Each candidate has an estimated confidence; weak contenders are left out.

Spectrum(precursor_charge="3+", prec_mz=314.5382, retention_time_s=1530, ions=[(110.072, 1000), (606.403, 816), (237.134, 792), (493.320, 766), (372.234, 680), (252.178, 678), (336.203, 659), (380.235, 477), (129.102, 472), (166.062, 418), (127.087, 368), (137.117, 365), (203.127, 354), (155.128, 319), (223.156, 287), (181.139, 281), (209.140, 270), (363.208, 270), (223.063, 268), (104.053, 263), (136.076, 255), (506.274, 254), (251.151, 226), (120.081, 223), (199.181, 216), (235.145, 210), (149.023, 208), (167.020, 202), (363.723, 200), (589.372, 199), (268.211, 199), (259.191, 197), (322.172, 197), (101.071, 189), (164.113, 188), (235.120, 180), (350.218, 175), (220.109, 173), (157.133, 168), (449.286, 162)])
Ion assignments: 181.139 [y(1)] | 252.178 [y(2)] | 380.235 [y(3)] | 493.320 [y(4)] | 606.403 [y(5)] | 372.234 [y(6)²⁺] | 336.203 [b(3)] | 449.286 [b(4)] | 164.113 [y(1)-NH3] | 363.208 [y(3)-NH3] | 589.372 [y(5)-NH3] | 363.723 [y(6)-NH3²⁺] | 209.140 [internal VH-CO] | 223.156 [internal HI-CO] | 237.134 [internal VH] | 251.151 [internal HI] | 350.218 [internal VHI] | 101.071 [imm. Q] | 110.072 [imm. H]
Putative peptide: VVHIIQAR[Label:13C(6)]
Probability correct: 99%
Modified residues: a heavy SILAC label on R8
Molecular formula: C36[13C]6H74N14O10
Calculated monoisotopic mass: 940.5914 Da
Error: +1.5 ppm
Explained intensity: 60%
Protein: Bromodomain-containing protein 2 (BRD2, P25440)
Protein positions: 665-672
Species: Homo sapiens

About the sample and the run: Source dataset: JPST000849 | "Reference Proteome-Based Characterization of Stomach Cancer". Sample origin: Homo sapiens. The proteins were cleaved with trypsin. Instrument used: Q Exactive. Fragmentation used: HCD.